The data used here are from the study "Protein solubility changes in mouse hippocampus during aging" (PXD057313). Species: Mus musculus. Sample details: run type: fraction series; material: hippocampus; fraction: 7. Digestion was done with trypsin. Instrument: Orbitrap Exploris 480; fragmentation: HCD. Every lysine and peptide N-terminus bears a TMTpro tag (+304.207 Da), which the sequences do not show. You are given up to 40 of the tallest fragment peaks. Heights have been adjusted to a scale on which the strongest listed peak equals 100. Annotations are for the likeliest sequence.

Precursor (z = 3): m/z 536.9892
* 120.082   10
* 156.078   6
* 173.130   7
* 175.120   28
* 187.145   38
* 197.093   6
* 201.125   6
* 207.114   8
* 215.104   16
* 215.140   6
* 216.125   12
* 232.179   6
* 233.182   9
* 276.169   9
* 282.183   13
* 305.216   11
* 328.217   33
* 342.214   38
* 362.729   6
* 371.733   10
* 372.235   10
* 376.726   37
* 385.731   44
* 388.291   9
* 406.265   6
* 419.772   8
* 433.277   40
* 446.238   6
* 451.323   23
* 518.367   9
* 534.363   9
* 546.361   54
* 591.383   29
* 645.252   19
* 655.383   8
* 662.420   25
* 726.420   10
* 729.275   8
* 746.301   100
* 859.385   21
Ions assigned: y1 +K = 451.323, y3 +GM(ox) = 655.383, y4 +A = 726.420, b1 +Q = 433.277, b2 +L = 546.361, b3^2 +H = 342.214, b4^2 +S = 385.731, y2-64 = 534.363, y3-64 = 591.383, y4-64 = 662.420, b4-18^2 = 376.726, a2 = 518.367, intact tag = 305.216
Proposed sequence: QLHSLAGM(ox)K (99%)
Elemental formula: C58[13C]14H123N15[15N]4O19S; Calculated monoisotopic mass: 1607.9314 Da; Precursor error: +8.9 ppm; Intensity explained: 45%; Cleavages seen: 7 of 8; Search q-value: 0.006; Measured neutral mass: 1607.946 Da